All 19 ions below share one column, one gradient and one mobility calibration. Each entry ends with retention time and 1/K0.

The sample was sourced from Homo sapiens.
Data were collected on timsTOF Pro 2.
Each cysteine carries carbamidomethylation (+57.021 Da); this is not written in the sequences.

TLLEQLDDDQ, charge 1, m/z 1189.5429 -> 1/K0 1.422, RT 70.4 min
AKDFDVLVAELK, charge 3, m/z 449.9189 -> 1/K0 0.789, RT 71.3 min
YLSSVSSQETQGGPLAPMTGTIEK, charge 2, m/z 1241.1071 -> 1/K0 1.338, RT 71.3 min
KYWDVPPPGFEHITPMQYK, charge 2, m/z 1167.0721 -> 1/K0 1.279, RT 73.4 min
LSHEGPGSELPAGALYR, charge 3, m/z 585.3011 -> 1/K0 0.890, RT 55.7 min
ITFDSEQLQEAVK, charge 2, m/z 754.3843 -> 1/K0 1.046, RT 66.7 min
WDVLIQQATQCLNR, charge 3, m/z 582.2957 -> 1/K0 0.841, RT 78.1 min
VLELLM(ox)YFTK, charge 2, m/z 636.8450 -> 1/K0 0.946, RT 93.2 min
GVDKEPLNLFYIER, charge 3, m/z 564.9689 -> 1/K0 0.808, RT 75.6 min
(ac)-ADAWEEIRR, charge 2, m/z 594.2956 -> 1/K0 0.924, RT 60.1 min
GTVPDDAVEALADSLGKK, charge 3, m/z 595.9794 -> 1/K0 0.886, RT 78.5 min
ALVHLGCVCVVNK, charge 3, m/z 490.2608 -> 1/K0 0.798, RT 57.1 min
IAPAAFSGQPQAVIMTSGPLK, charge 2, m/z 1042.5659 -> 1/K0 1.247, RT 79.6 min
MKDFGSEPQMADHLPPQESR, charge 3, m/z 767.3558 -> 1/K0 0.950, RT 51.9 min
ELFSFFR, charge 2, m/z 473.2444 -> 1/K0 0.829, RT 82.6 min
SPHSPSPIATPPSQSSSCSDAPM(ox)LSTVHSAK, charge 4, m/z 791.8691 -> 1/K0 0.978, RT 49.7 min
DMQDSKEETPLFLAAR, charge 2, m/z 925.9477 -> 1/K0 1.195, RT 66.3 min
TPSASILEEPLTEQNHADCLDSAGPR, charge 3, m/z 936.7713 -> 1/K0 1.023, RT 69.3 min
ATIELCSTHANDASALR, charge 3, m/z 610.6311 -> 1/K0 0.894, RT 50.2 min